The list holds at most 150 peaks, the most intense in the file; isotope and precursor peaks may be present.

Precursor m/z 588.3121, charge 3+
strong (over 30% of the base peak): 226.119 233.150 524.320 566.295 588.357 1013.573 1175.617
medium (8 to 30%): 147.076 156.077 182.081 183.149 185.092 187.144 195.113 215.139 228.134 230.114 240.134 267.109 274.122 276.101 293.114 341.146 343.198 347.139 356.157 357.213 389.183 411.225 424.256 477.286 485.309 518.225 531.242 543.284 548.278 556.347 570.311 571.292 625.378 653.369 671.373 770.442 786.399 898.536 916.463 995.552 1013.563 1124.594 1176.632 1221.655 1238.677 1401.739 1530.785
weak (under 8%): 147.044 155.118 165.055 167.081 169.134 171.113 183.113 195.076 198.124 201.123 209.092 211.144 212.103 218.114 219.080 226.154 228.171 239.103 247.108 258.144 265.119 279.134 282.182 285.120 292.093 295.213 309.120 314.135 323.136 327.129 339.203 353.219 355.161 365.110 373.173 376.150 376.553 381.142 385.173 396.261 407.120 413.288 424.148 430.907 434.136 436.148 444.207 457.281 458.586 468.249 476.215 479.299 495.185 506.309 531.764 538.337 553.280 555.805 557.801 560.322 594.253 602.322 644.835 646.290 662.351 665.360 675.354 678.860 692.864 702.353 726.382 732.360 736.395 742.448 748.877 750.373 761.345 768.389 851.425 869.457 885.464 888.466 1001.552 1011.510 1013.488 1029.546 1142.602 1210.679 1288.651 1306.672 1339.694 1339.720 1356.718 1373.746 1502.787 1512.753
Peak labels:
b2-NH3 211.144
y2-H2O 215.139
b2 228.171
y2 233.150
b3-H2O 339.203
int DPQ 341.146
int DVK 343.198
b3 357.213
int PQY 389.183
int EKAD 444.207
b4 485.309
int PQYE 518.225
b5-H2O 538.337
b5 556.347
b6-H2O 653.369
b6 671.373
b12-NH3^2 692.864
y6-H2O 732.360
a7 742.448
y6 750.373
y13^2 768.389
b7 770.442
b8 898.536
b9-H2O 995.552
b9 1013.563
a11 1210.679
b11-NH3 1221.655
b11 1238.677
a12 1373.746
b12 1401.739
a13 1502.787
b13 1530.785
Putative IDs: {"KVEKADVKDPQYETL": "almost certain, 99%"}
Mods: none
Intensity explained: 26%
Precursor neutral mass: 1761.914 Da
Cleavage: one end was not made by the enzyme
Order not shown by the fragments: K1-V2, P10-Q11, T14-L15

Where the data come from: The sample material stems from Caenorhabditis elegans. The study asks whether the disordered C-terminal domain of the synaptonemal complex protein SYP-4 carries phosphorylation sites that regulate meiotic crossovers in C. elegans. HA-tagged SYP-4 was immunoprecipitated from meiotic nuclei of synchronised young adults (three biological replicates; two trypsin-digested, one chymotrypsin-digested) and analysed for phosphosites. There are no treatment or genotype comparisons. Protein cleavage by chymotrypsin.